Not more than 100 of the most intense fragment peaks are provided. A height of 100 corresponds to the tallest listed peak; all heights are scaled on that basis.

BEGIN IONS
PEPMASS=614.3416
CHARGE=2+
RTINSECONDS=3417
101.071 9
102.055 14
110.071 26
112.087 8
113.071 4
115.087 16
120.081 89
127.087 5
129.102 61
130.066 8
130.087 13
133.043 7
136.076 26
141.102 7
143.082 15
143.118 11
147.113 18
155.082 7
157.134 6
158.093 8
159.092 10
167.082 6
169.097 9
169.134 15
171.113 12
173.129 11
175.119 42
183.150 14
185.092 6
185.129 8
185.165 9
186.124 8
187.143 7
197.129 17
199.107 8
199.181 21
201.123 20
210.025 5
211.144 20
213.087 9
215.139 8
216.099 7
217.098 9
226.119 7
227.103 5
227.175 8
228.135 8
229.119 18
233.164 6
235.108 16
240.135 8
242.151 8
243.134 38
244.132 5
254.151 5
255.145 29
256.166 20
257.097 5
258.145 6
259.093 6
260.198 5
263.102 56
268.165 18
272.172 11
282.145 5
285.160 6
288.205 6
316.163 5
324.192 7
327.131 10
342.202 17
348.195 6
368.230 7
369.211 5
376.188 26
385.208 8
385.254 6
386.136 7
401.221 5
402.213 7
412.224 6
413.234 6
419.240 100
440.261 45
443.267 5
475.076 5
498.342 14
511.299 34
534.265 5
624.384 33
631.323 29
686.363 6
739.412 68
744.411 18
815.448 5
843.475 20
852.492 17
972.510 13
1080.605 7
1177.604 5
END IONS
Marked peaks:
y1 +R 175.12
y2 +P 272.17
y4 +PA 440.26
y5 +A 511.30
y6 +I 624.38
y7 +D 739.41
y8 +I 852.49
y10 +DL 1080.61
b2 +FD 263.10
b3 +L 376.19
y1-NH3 158.09
y2-NH3 255.15
a2 235.11
a3 348.20
internal APA 240.14
internal DLI 342.20
immonium R-NH3 112.09
immonium F 120.08
Interpretation: FDLIDIAPAPR - 99%
Molecular formula: C57H90N14O16
Matched intensity: 35%

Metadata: The protein sample was treated with trypsin for digestion. The spectra come from Q Exactive Plus, and fragmentation was by HCD.